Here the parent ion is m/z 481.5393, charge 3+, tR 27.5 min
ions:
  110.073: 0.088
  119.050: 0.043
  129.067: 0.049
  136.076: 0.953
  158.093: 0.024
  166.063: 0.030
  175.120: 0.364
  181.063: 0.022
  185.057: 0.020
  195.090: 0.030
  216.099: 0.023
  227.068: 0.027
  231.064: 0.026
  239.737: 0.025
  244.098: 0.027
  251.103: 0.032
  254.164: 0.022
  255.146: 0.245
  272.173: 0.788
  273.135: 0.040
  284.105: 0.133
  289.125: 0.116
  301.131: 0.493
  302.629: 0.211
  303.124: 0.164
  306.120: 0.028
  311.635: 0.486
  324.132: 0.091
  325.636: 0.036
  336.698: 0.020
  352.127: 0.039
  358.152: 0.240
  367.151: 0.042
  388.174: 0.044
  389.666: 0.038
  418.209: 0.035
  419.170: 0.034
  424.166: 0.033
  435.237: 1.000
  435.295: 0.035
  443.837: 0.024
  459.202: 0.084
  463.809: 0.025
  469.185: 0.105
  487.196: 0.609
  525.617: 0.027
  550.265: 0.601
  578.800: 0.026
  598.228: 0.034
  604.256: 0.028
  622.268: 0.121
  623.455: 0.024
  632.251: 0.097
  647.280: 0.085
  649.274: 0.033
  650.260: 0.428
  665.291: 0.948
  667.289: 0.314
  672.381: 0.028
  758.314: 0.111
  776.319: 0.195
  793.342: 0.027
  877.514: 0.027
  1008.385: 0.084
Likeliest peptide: YHGEYQDDYPR - 99%
Modifications: none | Formula: C64H83N17O22 | Theoretical neutral mass: 1441.5899 Da | Intensity explained: 76% | Backbone bonds with an ion: 9 of 10 | Source protein: Calponin-3 (CNN3, Q15417) | Protein positions: 308-318 | Precursor neutral mass: 1441.596 Da
Annotated peaks: y1+ = 175.120; y2+ = 272.173; y3+ = 435.237; y4+ = 550.265; y5+ = 665.291; b2+ = 301.131; b3+ = 358.152; b4+ = 487.196; b5+ = 650.260; b5++ = 325.636; b6++ = 389.666; y1-NH3+ = 158.093; y2-H2O+ = 254.164; y2-NH3+ = 255.146; y3-NH3+ = 418.209; y5-H2O+ = 647.280; y6-NH3+ = 776.319; y6-H2O++ = 388.174; b4-H2O+ = 469.185; b5-H2O+ = 632.251; a2+ = 273.135; a4+ = 459.202; a5+ = 622.268; int(HG) = 195.090; int(DD) = 231.064; int(HGE-H2O) = 306.120; int(HGE) = 324.132; H immonium = 110.073; Y immonium = 136.076

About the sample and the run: The biological material was derived from Homo sapiens. Fragmentation = HCD.